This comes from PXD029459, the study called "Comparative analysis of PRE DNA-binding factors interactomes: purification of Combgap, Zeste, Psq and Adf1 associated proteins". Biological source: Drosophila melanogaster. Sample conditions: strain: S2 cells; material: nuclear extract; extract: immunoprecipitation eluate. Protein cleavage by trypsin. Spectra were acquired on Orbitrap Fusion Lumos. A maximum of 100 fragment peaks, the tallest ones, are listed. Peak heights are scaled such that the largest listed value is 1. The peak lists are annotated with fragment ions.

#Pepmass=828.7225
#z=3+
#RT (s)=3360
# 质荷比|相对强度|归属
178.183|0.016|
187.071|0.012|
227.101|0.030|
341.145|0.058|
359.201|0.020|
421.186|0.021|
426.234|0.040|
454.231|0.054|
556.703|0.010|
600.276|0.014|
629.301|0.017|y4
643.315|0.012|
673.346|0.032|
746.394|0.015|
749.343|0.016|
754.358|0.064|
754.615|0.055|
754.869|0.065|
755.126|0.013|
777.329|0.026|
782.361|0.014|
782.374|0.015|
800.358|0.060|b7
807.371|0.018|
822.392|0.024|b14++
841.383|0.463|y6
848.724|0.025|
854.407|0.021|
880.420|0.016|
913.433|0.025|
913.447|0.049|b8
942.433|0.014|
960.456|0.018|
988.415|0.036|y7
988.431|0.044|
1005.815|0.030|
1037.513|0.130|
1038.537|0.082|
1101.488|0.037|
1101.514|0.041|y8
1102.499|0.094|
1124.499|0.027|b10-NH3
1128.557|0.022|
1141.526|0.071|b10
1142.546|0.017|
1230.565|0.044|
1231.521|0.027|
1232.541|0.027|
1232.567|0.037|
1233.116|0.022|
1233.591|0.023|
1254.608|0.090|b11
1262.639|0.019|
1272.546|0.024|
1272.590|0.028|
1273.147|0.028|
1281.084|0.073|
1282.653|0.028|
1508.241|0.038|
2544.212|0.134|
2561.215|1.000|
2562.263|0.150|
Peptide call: SHM[+15.9949]LDTVINNLELM[+15.9949]PDYYQR (confidence 0.90)
Modifications: oxidation on M3 and oxidation on M14
Monoisotopic mass: 2483.1461 Da
Precursor mass error: -0.2 ppm
Matched intensity: 23%
Bonds covered: 8 of 19
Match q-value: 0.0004
Protein's organism: Drosophila melanogaster
Measured neutral mass: 2483.146 Da